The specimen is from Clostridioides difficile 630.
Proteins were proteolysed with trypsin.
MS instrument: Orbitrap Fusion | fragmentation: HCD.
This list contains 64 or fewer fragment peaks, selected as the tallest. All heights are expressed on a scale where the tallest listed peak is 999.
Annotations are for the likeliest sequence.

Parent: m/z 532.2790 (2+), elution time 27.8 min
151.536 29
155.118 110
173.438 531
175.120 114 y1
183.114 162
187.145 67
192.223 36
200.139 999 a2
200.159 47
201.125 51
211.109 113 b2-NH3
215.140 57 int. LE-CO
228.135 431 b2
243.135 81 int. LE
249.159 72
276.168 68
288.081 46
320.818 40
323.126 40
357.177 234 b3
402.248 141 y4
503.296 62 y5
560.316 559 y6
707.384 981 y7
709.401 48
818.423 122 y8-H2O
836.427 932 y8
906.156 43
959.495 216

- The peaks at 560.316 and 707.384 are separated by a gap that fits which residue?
  Spacing 147.068 -> phenylalanine (F), residue mass 147.068.

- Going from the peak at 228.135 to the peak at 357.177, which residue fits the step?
  The residue matching the gap of 129.042 is glutamate (E), residue mass 129.043.

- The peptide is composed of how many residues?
  Residue count: 10.

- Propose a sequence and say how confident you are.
  NLEFGTGGLR
Chance of being right: 0.99
Other candidates: none

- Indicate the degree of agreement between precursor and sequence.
  theoretical_mz=532.2802; error=-2.2 ppm.